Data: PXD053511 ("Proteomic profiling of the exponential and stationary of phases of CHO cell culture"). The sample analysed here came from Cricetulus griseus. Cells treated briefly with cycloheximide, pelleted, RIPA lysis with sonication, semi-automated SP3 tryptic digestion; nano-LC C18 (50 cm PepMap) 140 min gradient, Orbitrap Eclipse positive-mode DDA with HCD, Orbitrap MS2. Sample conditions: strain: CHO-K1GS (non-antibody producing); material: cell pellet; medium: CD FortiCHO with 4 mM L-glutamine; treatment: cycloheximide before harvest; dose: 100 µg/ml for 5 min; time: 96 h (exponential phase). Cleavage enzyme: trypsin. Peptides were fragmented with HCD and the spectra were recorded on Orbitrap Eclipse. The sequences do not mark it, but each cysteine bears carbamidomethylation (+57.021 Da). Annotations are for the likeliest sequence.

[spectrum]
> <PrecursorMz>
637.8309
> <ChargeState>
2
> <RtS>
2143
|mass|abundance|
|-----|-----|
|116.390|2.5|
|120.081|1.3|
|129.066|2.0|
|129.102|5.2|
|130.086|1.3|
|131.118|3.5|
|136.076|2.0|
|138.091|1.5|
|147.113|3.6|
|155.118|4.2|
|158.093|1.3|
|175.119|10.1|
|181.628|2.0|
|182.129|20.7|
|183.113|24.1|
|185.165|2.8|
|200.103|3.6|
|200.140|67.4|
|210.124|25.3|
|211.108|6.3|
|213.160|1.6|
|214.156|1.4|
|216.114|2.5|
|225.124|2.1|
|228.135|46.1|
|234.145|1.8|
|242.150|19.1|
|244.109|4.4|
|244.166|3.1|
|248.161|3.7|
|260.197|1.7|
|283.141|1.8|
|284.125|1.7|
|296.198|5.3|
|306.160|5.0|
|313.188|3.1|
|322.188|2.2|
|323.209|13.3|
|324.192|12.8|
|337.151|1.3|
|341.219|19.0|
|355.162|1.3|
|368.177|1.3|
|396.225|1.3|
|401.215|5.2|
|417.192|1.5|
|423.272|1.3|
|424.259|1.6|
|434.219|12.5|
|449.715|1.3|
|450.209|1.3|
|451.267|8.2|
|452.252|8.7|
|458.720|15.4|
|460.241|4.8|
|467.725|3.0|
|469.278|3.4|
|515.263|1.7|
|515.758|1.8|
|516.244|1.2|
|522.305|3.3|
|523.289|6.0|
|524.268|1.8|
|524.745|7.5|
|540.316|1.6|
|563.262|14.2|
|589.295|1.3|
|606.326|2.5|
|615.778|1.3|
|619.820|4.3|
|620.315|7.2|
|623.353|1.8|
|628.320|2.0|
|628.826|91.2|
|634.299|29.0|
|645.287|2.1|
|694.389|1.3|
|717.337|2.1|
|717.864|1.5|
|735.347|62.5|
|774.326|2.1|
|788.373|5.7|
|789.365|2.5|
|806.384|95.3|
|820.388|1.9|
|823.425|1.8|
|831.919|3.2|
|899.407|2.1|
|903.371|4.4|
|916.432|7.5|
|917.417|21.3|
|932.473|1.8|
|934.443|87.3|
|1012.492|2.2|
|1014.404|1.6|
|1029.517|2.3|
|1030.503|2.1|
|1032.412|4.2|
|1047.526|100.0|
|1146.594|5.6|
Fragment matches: 1047.53 y9, 806.38 y7, 628.83 precursor-H2O++, 934.44 y8, 200.14 a2, 735.35 y6, 228.14 b2, 634.30 y5, 210.12 b2-H2O, 917.42 y8-NH3, 242.15 IQ internal, 341.22 b3, 458.72 y8-H2O++, 563.26 y4, 323.21 b3-H2O, 324.19 b3-NH3, 434.22 y3, 175.12 y1, 452.25 b4-NH3, 451.27 b4-H2O, 916.43 y8-H2O, 211.11 b2-NH3, 523.29 b5-NH3, 788.37 y7-H2O, 1146.59 y10, 306.16 y2, 200.10 QA internal, 469.28 b4, 522.31 b5-H2O, 313.19 IQA internal, 467.73 y8++, 185.17 VI-CO internal, 789.37 y7-NH3, 1029.52 y9-H2O, 717.34 y6-H2O, 1030.50 y9-NH3, 823.43 b8-H2O, 524.27 y9++, 515.76 y9-NH3++, 623.35 b6-H2O, 515.26 y9-H2O++, 540.32 b5, 213.16 VI internal, 417.19 y3-NH3, 214.16 IQ-CO internal, 694.39 b7-H2O, 158.09 y1-NH3, 368.18 y6++
Call: QVIQATAEQMR
Reliability: 0.99
PTMs: none
Elemental formula: C52H91N17O18S
Monoisotopic mass: 1273.6449 Da
Error: +1.9 ppm
Share of listed intensity explained: 83%
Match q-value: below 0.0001
Neutral mass: 1273.647 Da